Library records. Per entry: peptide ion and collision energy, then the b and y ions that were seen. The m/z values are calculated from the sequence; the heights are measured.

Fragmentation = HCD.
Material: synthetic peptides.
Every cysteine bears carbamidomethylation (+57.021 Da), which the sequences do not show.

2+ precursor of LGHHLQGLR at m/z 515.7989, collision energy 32
171.113	1	b2
175.119	14	y1
288.203	1	y2
308.172	40	b3
345.224	12	y3
362.217	42	y6++
372.201	1	b7++
428.743	1	b8++
430.746	80	y7++
445.231	12	b4
459.257	29	y8++
473.283	26	y4
558.315	7	b5
586.367	60	y5
686.373	5	b6
723.426	100	y6
743.395	2	b7
856.479	3	b8
860.485	4	y7
917.506	3	y8

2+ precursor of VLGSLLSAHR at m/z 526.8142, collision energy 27
175.119	6	y1
213.160	36	b2
270.181	7	b3
292.169	1	y5++
312.178	5	y2
348.711	2	y6++
357.213	8	b4
383.215	8	y3
392.227	5	y7++
420.738	37	y8++
470.247	32	y4
477.280	40	y9++
583.331	35	y5
670.413	1	b7
696.415	14	y6
741.451	1	b8
783.447	9	y7
840.469	100	y8
878.509	2	b9
953.553	7	y9

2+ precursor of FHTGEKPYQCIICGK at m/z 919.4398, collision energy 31
147.113	5	y1
204.134	21	y2
285.135	100	b2
364.165	73	y3
386.182	26	b3
443.204	2	b4
477.249	30	y4
572.246	20	b5
590.333	5	y5
624.777	12	b10++
633.820	2	y10++
681.319	13	b11++
700.341	24	b6
737.861	5	b12++
750.364	12	y6
777.376	24	y13++
817.876	3	b13++
845.906	15	y14++
846.387	16	b14++
878.422	10	y7
960.457	4	b8
1041.486	3	y8
1088.516	6	b9
1138.538	49	y9
1248.547	4	b10
1266.633	9	y10
1361.631	12	b11
1395.676	3	y11
1452.697	15	y12
1474.715	16	b12
1553.745	21	y13